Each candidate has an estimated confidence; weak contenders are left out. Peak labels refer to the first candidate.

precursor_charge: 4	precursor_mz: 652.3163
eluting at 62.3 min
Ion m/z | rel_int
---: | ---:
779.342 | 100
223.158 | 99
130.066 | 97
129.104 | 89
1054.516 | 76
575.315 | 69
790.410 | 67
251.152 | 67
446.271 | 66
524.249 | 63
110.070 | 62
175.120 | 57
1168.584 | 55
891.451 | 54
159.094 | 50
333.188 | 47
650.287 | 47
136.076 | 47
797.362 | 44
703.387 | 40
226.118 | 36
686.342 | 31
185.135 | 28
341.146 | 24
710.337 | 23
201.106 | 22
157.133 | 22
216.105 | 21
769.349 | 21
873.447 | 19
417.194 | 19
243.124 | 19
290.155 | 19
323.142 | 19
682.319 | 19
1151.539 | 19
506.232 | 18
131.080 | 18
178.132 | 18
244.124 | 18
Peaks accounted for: y(1) +R (175.120) | y(3) +SA (333.188) | y(4) +I (446.271) | y(5) +E (575.315) | y(6) +Q (703.387) | y(7) +S (790.410) | y(8) +T (891.451) | y(9) +Y (1054.516) | b(2) +HI (251.152) | b(5) +GTD (524.249) | b(6) +W (710.337) | b(7) +S (797.362) | y(6)-NH3 (686.342) | y(8)-H2O (873.447) | y(10)-NH3 (1151.539) | b(5)-H2O (506.232) | b(7)-H2O (779.342) | a(2) (223.158) | imm H (110.070) | imm Y (136.076) | imm W (159.094)
Sequences that fit:
* HIGTDWSVAIDDKNYTSQEISAR 99%
Precursor mass error: -1.8 ppm
Share of listed intensity explained: 65%
Bond coverage: 12 of 22
Species: Corynebacterium glutamicum
Precursor neutral mass: 2605.236 Da
Stretches of unproven order: H1-I2, G3-D5, V8-N14, S21-A22

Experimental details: Species of origin: Corynebacterium glutamicum ATCC 13032. Experimental condition: strain: ATCC 13032; genotype: wild type; material: cells; medium: glucose minimal medium; time: late exponential phase; treatment: regular iron; dose: 36 µM iron. Digestion protease: trypsin. Instrument | TripleTOF 6600.